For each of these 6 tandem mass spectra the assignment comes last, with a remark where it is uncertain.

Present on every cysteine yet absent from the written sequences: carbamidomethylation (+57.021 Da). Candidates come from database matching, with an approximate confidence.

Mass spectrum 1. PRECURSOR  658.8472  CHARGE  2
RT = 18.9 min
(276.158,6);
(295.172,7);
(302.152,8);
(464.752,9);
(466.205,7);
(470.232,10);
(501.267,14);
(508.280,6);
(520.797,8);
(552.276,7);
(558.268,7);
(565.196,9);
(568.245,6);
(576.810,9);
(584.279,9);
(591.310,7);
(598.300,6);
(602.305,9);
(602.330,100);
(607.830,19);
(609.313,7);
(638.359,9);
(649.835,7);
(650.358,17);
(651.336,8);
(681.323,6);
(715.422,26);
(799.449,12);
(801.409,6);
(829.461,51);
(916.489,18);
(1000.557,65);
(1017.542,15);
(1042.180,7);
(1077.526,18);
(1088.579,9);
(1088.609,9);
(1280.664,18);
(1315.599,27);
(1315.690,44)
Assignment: VEATSNLTPTQR (99%)
Elemental formula: C54H93N17O21 | Explained intensity: 37% | Cleavages seen: 7 of 11 | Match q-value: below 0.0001
Assigned peaks:
* 470.23 = b5-H2O
* 602.33 = y5
* 609.31 = y11^2
* 715.42 = y6
* 829.46 = y7
* 916.49 = y8
* 1017.54 = y9
* 1088.58 = y10

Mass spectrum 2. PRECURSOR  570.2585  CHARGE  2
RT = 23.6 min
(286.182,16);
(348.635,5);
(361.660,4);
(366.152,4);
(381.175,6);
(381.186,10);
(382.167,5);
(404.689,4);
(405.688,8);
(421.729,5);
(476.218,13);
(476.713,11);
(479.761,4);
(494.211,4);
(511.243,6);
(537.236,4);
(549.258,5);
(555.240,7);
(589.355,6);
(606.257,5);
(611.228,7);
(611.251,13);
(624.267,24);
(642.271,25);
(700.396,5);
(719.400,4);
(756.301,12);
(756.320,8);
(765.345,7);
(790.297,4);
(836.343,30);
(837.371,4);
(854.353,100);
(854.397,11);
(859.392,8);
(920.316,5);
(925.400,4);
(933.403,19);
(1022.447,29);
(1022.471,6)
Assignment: GWHSSSPDPAV (90%)
Elemental formula: C50H70N14O17 | Explained intensity: 55% | Cleavages seen: 5 of 10 | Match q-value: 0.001
Assigned peaks:
* 286.18 = y3
* 381.18 = b3
* 555.24 = b5
* 624.27 = b6-H2O
* 642.27 = b6
* 836.34 = b8-H2O
* 854.35 = b8
* 933.40 = b9-H2O
* 1022.45 = b10

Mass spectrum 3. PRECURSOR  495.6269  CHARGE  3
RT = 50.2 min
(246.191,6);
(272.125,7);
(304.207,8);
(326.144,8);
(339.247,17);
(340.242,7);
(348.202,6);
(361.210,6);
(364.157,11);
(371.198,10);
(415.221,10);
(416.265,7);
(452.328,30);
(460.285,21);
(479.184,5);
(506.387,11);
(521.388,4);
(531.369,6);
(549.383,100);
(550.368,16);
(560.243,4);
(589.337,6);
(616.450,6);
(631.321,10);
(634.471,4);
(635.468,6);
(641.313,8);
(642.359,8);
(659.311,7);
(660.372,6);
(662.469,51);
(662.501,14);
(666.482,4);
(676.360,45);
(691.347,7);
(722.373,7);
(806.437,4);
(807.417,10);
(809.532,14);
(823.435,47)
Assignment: KPIPLLFSEVDVK (90%)
Elemental formula: C71H117N15O19 | Explained intensity: 59% | Cleavages seen: 7 of 12 | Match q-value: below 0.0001
Assigned peaks:
* 339.25 = b3
* 361.21 = y3
* 364.16 = int FSE
* 460.29 = y4
* 521.39 = a5
* 531.37 = b5-H2O
* 549.38 = b5
* 589.34 = y5
* 634.47 = a6
* 662.47 = b6
* 676.36 = y6
* 809.53 = b7
* 823.44 = y7

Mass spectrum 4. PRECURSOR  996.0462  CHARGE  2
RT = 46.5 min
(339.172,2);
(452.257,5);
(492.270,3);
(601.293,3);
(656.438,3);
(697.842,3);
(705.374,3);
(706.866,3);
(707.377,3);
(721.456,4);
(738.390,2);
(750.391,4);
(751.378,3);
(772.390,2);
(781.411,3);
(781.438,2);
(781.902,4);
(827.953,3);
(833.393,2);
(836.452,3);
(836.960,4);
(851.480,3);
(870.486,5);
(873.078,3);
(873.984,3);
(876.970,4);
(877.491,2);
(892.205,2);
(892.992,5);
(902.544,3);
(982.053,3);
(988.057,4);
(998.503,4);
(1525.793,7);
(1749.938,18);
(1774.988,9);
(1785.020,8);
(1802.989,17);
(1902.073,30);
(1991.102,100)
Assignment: KLPPVWKYESTTASTLVA (60%)
Assigned peaks:
* 707.38 = b12-NH3^2
* 836.45 = b15-H2O^2
* 836.96 = b15-H2O^2 iso1
* 892.99 = b16-H2O^2
* 1749.94 = y16
* 1802.99 = b16
* 1902.07 = b17

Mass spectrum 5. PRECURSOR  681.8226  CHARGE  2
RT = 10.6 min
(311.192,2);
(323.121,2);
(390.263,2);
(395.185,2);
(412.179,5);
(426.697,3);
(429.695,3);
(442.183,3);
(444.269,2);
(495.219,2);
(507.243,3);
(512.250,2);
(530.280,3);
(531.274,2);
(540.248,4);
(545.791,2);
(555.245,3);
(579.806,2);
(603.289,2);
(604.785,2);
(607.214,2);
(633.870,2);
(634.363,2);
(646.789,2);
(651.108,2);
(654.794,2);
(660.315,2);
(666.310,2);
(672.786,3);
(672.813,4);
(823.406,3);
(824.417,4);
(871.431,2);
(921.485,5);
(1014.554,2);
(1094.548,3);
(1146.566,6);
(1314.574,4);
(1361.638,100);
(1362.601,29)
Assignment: SESHVSAAVTCSK (90%)
Elemental formula: C54H91N17O22S | Explained intensity: 8% | Cleavages seen: 3 of 12 | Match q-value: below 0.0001
Assigned peaks:
* 495.22 = y4
* 540.25 = b5
* 672.81 = p-H2O^2
* 823.41 = y8
* 1146.57 = y11

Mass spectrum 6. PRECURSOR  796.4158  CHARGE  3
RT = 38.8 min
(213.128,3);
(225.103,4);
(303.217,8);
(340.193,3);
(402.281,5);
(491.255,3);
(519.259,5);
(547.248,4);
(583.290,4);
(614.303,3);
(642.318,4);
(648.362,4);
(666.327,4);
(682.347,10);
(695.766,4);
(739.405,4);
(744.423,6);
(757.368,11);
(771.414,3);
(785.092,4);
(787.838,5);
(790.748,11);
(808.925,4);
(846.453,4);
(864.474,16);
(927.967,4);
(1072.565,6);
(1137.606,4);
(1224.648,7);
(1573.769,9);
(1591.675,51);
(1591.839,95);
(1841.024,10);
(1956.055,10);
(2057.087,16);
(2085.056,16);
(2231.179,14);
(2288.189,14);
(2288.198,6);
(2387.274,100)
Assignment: VGSSTDLIVQRVEFVHDSDKR (90%)
Elemental formula: C102H167N31O35 | Explained intensity: 48% | Cleavages seen: 9 of 20 | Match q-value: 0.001
Assigned peaks:
* 303.22 = y2
* 547.25 = b6
* 642.32 = b7-H2O
* 757.37 = y6
* 790.75 = p-NH3^3
* 864.47 = y14^2
* 1072.57 = y18^2
* 1841.02 = y15
* 1956.06 = y16
* 2057.09 = y17
* 2085.06 = b19
* 2231.18 = y19
* 2288.19 = y20
* 2387.27 = p

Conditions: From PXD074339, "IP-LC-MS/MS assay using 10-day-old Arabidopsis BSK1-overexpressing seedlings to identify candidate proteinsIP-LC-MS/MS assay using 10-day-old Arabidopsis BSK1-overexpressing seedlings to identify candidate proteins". Organism: Arabidopsis thaliana. The study seeks proteins that interact with the kinase BSK1 in Arabidopsis. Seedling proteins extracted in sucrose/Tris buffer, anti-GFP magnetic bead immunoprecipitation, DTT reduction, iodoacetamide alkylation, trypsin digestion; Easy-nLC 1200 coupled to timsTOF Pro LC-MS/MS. The sample: material: seedlings; time: 10 days; extract: anti-GFP immunoprecipitation. Cleavage enzyme: trypsin. Instrument used: timsTOF Pro. Fragmentation used: CID.